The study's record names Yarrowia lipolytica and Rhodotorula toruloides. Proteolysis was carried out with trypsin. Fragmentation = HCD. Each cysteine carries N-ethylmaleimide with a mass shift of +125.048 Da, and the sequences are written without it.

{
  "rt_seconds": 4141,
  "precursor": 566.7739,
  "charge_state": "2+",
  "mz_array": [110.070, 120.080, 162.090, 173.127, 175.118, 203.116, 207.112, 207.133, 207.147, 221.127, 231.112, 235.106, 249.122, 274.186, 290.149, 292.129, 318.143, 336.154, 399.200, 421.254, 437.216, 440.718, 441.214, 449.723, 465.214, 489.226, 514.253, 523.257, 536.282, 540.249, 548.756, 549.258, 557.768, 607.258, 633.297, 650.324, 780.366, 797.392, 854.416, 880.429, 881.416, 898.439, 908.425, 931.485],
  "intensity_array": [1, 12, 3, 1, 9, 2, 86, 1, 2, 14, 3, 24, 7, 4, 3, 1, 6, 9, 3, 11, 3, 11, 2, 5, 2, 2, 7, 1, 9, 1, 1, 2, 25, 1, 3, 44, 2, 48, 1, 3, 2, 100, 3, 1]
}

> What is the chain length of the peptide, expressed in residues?
9 residues long.

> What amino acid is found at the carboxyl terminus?
The residue is arginine (R).

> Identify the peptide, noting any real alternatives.
SFTFNDFVR (prob. 0.99)

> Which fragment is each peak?
175.118 = y1, 274.186 = y2, 421.254 = y3, 536.282 = y4, 650.324 = y5, 797.392 = y6, 399.200 = y6²⁺, 898.439 = y7, 449.723 = y7²⁺, 523.257 = y8²⁺, 235.106 = b2, 336.154 = b3, 633.297 = y5-NH3, 780.366 = y6-NH3, 880.429 = y7-H2O, 881.416 = y7-NH3, 440.718 = y7-H2O²⁺, 441.214 = y7-NH3²⁺, 514.253 = y8-H2O²⁺, 318.143 = b3-H2O, 465.214 = b4-H2O, 207.112 = a2, 557.768 = parent-H2O²⁺, 221.127 = internal FT-CO, 231.112 = internal FT-H2O, 249.122 = internal FT, 120.080 = Imm-F

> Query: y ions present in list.
y1, y2, y3, y4, y5, y6, y7 and y8.

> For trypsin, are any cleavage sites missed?
None were missed.